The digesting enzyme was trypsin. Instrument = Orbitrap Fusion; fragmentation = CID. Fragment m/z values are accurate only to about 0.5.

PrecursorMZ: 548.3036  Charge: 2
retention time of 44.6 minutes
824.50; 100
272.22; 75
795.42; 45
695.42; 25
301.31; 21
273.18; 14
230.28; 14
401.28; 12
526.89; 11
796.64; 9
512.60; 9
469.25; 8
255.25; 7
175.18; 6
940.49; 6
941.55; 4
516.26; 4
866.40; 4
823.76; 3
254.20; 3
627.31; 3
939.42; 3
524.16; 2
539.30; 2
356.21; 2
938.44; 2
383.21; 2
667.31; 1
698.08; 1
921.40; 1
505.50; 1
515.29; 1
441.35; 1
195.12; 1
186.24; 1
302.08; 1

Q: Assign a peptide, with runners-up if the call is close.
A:
1. (tmt)-APAPEEPR (99%)

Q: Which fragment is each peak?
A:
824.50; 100 b6
272.22; 75 y2
795.42; 45 y7
695.42; 25 b5
301.31; 21 b1
273.18; 14 unassigned
230.28; 14 unassigned
401.28; 12 y3
526.89; 11 unassigned
796.64; 9 unassigned
512.60; 9 unassigned
469.25; 8 b3
255.25; 7 y2-NH3
175.18; 6 y1
940.49; 6 unassigned
941.55; 4 unassigned
516.26; 4 unassigned
866.40; 4 unassigned
823.76; 3 unassigned
254.20; 3 y2-H2O
627.31; 3 y5
939.42; 3 unassigned
524.16; 2 unassigned
539.30; 2 prec-H2O++
356.21; 2 unassigned
938.44; 2 unassigned
383.21; 2 unassigned
667.31; 1 unassigned
698.08; 1 unassigned
921.40; 1 unassigned
505.50; 1 unassigned
515.29; 1 unassigned
441.35; 1 a3
195.12; 1 unassigned
186.24; 1 unassigned
302.08; 1 unassigned

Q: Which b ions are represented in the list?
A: b1, b3, b5 and b6.